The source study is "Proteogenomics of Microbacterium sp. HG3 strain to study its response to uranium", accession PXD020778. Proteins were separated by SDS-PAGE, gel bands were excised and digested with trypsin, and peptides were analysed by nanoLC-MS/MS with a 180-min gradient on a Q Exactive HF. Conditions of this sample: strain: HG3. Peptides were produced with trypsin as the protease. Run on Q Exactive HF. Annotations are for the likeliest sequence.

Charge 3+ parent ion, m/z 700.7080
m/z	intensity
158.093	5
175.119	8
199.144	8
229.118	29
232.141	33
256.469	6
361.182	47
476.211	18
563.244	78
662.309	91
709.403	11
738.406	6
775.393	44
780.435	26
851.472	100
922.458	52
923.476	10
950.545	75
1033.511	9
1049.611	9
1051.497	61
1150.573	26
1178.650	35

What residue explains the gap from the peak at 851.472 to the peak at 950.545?
The distance between the peaks is 99.073, which fits the residue mass of valine (V), 99.068.

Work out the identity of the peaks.
175.119 → y1 +R
232.141 → y2 +G
361.182 → y3 +E
476.211 → y4 +D
563.244 → y5 +S
662.309 → y6 +V
775.393 → y7 +L
922.458 → y8 +F
1051.497 → y9 +E
1150.573 → y10 +V
709.403 → b7
780.435 → b8 +A
851.472 → b9 +A
950.545 → b10 +V
1049.611 → b11 +V
1178.650 → b12 +E
158.093 → y1-NH3
199.144 → internal VV
229.118 → internal VE

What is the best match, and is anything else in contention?
1. LGRPADVAAVVEFLVSDEGR | 99%

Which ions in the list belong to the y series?
y1, y2, y3, y4, y5, y6, y7, y8, y9 and y10.

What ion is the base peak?
The peak at m/z 851.472 is the ion b9, which here means the first 9 residues (LGRPADVAA), charge 1+.